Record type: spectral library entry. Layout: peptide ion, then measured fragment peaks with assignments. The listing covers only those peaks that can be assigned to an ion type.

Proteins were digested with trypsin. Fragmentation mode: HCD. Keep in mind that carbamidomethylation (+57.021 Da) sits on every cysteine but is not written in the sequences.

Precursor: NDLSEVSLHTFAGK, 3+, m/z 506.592
{147.112, 14}(y1) {186.123, 5}(y2-18)
{187.108, 9}(y2-17) {202.082, 60}(a2)
{204.134, 43}(y2) {213.049, 15}(b2-17)
{230.077, 84}(b2) {275.170, 25}(y3)
{298.138, 28}(int. DLS-18) {316.149, 23}(int. DLS)
{320.162, 6}(int. TFA) {321.671, 5}(y6-18^2)
{326.135, 22}(b3-17) {330.677, 24}(y6^2)
{338.181, 6}(int. SLH) {343.160, 33}(b3)
{387.219, 15}(y7^2) {421.731, 8}(y8-18^2)
{422.239, 39}(y4) {430.734, 37}(y8^2)
{439.229, 7}(int. SLHT) {480.271, 32}(y9^2)
{523.286, 54}(y5) {535.785, 18}(y10-18^2)
{544.790, 21}(y10^2) {588.304, 44}(y11^2)
{588.808, 55}(y11^2+i) {642.339, 25}(y6-18)
{660.346, 75}(y6) {773.427, 23}(y7)
{842.446, 7}(y8-18) {860.458, 100}(y8)
{941.515, 6}(y9-18) {959.530, 46}(y9)
{1088.570, 7}(y10) {1175.602, 18}(y11)
Estimated probability: 99%